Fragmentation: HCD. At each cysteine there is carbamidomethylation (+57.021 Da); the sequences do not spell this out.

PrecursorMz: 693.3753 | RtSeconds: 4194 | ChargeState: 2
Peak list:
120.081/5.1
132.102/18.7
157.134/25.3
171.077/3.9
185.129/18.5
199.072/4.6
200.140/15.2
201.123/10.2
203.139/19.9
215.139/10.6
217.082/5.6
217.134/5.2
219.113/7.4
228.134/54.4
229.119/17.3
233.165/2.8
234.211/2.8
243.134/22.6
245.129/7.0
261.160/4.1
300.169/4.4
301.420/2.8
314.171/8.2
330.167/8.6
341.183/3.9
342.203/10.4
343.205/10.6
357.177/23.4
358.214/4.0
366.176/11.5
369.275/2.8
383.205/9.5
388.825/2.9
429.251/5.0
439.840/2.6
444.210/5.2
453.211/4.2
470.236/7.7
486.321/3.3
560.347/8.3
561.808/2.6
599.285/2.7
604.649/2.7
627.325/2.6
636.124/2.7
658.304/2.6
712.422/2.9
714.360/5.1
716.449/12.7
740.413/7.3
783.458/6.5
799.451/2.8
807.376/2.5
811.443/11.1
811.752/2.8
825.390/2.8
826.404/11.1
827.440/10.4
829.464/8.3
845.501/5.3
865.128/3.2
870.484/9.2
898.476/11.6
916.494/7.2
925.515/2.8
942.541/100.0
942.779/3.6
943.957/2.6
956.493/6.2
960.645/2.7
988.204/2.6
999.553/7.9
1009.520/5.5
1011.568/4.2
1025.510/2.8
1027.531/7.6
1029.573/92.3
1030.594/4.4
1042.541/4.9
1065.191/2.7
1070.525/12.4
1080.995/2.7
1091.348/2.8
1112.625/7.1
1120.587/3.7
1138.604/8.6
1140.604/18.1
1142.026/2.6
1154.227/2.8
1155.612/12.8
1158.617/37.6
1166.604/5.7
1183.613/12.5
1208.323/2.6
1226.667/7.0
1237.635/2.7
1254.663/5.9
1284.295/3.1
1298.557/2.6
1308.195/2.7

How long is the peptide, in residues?
The peptide has 12 residues.

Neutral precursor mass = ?
Taking the proton mass 1.00728 off the m/z and then multiplying by 2 gives 1384.736 Da.

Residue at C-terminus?
L/I, that is, leucine or isoleucine.

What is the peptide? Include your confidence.
(+43.01)-ALESPERPFLAI (confidence 99%)

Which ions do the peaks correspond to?
  132.10 y1
  203.14 y2
  560.35 y5
  716.45 y6
  942.54 y8
  1029.57 y9
  1158.62 y10
  228.13 b2
  357.18 b3
  444.21 b4
  826.40 b7
  1070.53 b9
  1183.61 b10
  185.13 y2-H2O
  925.52 y8-NH3
  1011.57 y9-H2O
  1140.60 y10-H2O
  200.14 a2
  1155.61 a10
  199.07 int. ES-H2O
  215.14 int. LE-CO
  217.08 int. ES
  217.13 int. PF-CO
  233.17 int. FL-CO
  243.13 int. LE
  245.13 int. PF
  261.16 int. FL
  330.17 int. LES
  358.21 int. PFL
  383.21 int. PER
  429.25 int. PFLA
  470.24 int. SPER
  627.33 int. PERPF
  740.41 int. PERPFL
  120.08 imm F

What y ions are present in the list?
y1, y2, y5, y6, y8, y9 and y10.

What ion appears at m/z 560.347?
The signal at m/z 560.347 is annotated y5: the last 5 residues (PFLAI), charge 1+.

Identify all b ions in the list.
b2, b3, b4, b7, b9 and b10.

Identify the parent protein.
Phosphoglycerate kinase 1 (PGK1, P00558), residues 200 to 211.